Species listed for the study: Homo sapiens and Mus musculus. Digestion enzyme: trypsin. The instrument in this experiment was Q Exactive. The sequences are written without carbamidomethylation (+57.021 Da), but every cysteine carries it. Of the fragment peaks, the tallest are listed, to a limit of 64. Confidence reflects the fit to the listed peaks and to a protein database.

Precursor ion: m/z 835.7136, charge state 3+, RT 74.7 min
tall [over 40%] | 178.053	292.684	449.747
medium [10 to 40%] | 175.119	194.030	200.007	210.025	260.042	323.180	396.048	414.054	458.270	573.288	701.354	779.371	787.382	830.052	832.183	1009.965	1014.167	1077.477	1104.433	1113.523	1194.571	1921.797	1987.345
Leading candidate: SSRLEEDDGDVAMSDAQDGPRVR
How sure: 90%
Not ruled out: none found
Modified residues: none
Calculated monoisotopic mass: 2504.1198 Da
Mass error: -0.3 ppm
Intensity explained: 45%
Species: Homo sapiens
Observed mass: 2504.119 Da
Fragment matches: {"175.119": "y1", "292.684": "y5^2+", "449.747": "y8^2+", "573.288": "b5", "701.354": "y13^2+", "787.382": "y15^2+", "830.052": "precursor-NH3^3+", "1104.433": "b10", "1921.797": "b18"}